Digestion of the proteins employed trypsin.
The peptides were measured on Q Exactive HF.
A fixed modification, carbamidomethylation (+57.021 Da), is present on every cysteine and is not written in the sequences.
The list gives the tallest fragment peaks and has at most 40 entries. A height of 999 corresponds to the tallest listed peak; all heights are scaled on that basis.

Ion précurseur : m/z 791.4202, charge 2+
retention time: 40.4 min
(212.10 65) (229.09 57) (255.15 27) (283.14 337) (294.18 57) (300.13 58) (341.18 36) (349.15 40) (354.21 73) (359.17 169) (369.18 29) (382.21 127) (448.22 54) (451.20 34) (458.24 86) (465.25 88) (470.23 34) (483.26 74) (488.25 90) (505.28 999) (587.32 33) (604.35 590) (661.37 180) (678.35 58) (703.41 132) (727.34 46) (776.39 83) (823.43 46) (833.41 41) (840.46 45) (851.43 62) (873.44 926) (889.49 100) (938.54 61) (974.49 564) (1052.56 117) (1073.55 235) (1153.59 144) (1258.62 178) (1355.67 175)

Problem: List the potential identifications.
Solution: [+42.0106]-ALPGQVTPDGVPNFK
Est. probability: 0.99

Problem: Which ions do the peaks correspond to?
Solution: 505.28 y4, 873.44 y8, 604.35 y5, 974.49 y9, 283.14 internal PGQ, 1073.55 y10, 661.37 y6, 1258.62 y12, 1355.67 y13, 359.17 internal PNF, 382.21 internal PGQV, 488.25 y4-NH3, 458.24 internal VPNF, 776.39 y7, 483.26 internal PGQVT, 212.10 internal PN, 678.35 y13 2+, 294.18 y2, 587.32 y5-NH3, 369.18 internal PDGV

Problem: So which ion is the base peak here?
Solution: The signal at m/z 505.28 corresponds to y4, namely the last 4 residues (PNFK), charge 1+.

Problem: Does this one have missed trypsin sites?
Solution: None present.

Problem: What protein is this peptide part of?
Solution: GTP-binding nuclear protein (PPAR00522_LOCUS17399, A0A7S0VB02, Polytomella parva), residues 2 to 16.

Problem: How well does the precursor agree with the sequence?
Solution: The calculated m/z equals 791.4172; accordingly, the error equals +3.8 ppm.